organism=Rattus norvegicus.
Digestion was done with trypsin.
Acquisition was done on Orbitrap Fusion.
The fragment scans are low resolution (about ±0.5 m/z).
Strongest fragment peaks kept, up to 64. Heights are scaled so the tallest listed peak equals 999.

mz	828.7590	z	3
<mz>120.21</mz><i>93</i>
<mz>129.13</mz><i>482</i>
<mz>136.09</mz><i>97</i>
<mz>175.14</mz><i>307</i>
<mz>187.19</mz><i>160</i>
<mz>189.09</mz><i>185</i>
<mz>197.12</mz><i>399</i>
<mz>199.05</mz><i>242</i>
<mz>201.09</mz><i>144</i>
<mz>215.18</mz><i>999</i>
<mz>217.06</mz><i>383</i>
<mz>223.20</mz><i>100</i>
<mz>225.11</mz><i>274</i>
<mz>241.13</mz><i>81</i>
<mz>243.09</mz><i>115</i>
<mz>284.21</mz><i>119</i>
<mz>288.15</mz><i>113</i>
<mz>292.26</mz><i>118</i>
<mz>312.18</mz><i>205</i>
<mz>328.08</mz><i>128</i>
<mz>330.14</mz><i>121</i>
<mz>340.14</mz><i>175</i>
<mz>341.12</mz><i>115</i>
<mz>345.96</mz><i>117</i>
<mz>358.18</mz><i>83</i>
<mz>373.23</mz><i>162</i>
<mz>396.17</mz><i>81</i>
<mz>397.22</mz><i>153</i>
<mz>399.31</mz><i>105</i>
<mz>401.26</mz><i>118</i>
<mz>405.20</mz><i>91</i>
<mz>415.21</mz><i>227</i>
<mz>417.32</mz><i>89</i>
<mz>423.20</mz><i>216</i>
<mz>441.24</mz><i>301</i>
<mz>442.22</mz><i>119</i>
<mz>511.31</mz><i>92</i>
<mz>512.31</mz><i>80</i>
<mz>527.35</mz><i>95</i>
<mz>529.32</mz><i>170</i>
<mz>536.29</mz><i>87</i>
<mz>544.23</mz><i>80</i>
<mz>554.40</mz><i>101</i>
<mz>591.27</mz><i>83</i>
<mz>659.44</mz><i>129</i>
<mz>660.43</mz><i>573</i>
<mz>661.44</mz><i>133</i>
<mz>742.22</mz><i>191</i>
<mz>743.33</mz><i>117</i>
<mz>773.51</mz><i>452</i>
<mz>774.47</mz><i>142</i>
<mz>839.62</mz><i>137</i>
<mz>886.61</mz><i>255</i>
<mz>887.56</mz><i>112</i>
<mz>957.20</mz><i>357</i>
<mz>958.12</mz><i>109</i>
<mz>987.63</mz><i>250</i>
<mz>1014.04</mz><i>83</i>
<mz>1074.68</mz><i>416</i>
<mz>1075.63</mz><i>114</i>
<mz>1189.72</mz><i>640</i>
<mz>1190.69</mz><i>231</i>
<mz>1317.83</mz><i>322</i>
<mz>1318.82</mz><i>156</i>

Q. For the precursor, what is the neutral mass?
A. That works out to 2483.255 Da: (m/z − 1.00728) × 3.

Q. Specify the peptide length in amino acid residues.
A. Residues: 21.

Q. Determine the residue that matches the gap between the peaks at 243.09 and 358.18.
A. The observed gap, 115.09, agrees with the residue mass of aspartate (D), 115.03.

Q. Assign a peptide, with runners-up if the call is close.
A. ELDTLSEESYKDSTLIMQLLR
Certainty: firm, 99%

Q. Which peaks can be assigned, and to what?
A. 136.09 (immonium Y) | 175.14 (y1) | 215.18 (a2) | 225.11 (b2-H2O) | 243.09 (b2) | 288.15 (y2) | 340.14 (b3-H2O) | 358.18 (b3) | 401.26 (y3) | 441.24 (b4-H2O) | 442.22 (b4-H2O isotope) | 529.32 (y4) | 554.40 (b5-H2O) | 659.44 (b6 or y11(2+)) | 660.43 (y5) | 661.44 (y5 isotope) | 773.51 (y6) | 774.47 (y6 isotope) | 886.61 (y7) | 887.56 (y7 isotope) | 957.20 (y16(2+)) | 987.63 (y8) | 1074.68 (y9) | 1075.63 (y9 isotope) | 1189.72 (y10) | 1190.69 (y10 isotope) | 1317.83 (y11) | 1318.82 (y11 isotope)

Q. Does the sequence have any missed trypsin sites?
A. The number of missed sites is 1: after K11.

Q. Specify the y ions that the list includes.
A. y1, y2, y3, y4, y5, y6, y7, y8, y9, y10, y11 and y16.